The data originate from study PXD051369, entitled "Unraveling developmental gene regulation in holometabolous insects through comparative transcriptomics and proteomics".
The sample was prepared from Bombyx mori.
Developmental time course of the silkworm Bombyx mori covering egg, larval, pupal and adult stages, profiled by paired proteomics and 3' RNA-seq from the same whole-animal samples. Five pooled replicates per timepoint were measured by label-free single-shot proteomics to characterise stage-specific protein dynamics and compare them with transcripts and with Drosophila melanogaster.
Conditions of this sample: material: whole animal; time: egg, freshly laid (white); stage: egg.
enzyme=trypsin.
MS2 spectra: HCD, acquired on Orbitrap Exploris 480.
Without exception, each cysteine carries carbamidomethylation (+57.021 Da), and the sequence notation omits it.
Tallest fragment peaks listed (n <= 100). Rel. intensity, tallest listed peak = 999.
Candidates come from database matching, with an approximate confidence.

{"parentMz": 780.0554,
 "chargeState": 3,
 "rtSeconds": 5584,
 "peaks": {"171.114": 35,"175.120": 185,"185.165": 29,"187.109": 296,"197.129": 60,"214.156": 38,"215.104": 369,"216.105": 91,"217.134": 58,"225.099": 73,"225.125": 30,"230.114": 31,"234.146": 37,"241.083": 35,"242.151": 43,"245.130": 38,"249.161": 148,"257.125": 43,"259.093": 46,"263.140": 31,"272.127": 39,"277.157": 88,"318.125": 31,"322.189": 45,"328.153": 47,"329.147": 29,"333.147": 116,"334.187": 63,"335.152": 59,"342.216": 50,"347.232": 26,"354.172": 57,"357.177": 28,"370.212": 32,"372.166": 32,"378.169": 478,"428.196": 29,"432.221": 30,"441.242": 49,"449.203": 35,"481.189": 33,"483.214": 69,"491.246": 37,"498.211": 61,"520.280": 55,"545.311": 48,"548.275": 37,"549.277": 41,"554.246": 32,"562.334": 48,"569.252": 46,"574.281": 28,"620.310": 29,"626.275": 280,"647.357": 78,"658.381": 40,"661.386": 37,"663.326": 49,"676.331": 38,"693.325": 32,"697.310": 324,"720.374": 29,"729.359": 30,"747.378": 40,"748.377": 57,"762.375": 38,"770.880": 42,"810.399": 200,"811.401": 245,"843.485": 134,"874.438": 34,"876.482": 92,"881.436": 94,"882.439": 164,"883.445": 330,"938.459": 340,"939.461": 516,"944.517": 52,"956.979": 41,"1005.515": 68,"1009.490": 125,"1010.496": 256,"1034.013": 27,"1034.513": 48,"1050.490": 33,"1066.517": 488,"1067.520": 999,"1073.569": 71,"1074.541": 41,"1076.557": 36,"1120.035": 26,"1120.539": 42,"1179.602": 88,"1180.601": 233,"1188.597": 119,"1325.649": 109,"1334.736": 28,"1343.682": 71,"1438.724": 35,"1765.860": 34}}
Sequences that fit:
1. VGDGPFPTELHDETGQLLQER (confident)
Modified residues: none
Precursor error: +8.8 ppm
Intensity explained: 17%
Cleavages seen: 15 of 20
Protein: Adenylosuccinate synthetase (A0A8R2R9Y5)
Protein's organism: Bombyx mori
Fragment assignments:
175.12	y1
272.13	b3
329.15	b4
432.22	y3
545.31	y4
658.38	y5
663.33	y11++
843.49	y7
874.44	y15-H2O++
883.45	y15++
944.52	y8
956.98	y16++
1005.52	y17++
1009.49	b19-NH3++
1034.01	y18++
1034.51	y18++ iso1
1073.57	y9
1120.04	y20++
1120.54	y20++ iso1
1188.60	y10
1325.65	y11
1438.72	y12
1765.86	y15
Likely also present: DVYLGAGALAGAYCR, charge 2, m/z 778.88; its peaks: b2 215.10, y2 335.15, b3 378.17, b5 548.28, y4 569.25, y5 626.28, b7 676.33, y6 697.31, y7 810.40, y8 881.44, y9 938.46, y11 1066.52, y12 1179.60